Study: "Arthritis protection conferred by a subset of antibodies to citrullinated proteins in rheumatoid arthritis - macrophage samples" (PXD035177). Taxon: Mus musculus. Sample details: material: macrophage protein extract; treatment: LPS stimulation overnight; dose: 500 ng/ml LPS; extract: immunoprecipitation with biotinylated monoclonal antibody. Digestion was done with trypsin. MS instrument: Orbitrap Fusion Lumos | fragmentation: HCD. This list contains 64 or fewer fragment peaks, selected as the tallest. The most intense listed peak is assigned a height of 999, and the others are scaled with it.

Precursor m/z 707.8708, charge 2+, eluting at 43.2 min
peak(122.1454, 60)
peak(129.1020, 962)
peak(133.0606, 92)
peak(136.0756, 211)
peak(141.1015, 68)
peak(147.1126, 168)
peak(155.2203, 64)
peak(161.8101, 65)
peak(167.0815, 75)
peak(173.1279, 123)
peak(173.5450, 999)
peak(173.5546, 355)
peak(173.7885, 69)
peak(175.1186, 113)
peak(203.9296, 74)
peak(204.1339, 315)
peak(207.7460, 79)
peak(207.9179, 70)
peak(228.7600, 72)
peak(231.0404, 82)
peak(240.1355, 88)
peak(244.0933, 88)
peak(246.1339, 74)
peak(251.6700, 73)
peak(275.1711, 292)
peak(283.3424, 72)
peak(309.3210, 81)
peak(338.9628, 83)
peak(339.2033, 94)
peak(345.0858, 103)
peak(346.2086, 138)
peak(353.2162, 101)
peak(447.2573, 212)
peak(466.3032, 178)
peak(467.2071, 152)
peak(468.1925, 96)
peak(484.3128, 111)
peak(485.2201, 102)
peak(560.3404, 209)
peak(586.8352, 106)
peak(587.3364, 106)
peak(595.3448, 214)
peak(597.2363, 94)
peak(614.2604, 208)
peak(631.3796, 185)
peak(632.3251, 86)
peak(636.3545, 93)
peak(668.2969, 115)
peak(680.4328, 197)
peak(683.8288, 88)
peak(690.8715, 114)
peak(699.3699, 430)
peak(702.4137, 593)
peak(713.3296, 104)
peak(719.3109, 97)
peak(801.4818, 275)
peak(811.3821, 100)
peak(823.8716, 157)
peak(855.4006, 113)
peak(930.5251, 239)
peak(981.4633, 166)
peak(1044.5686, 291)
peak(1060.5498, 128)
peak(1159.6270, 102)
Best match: [Gln->pyro-Glu]-QMKNEVAALTAAGK
Match probability: 99%
Modifications: cyclisation to pyroglutamate on the N-terminus
Calculated mass: 1413.7286 Da
Explained intensity: 46%
Cleavages seen: 12 of 13
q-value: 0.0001
From protein: ATP synthase F(1) complex subunit gamma, mitochondrial (Atp5f1c, Q91VR2)
Position in protein: 113-126
Species: Mus musculus
Explained peaks:
y1-H2O	129.1020
y8	702.4137
y2	204.1339
y3	275.1711
y11	1044.5686
y9	801.4818
y10	930.5251
y5	447.2573
y6	560.3404
b5	614.2604
y7	631.3796
y1	147.1126
b4-H2O	467.2071
y4	346.2086
b8	855.4006
y12++ isotope	587.3364
y12++	586.8352
b6	713.3296
b4	485.2201
b4-NH3	468.1925
b5-NH3	597.2363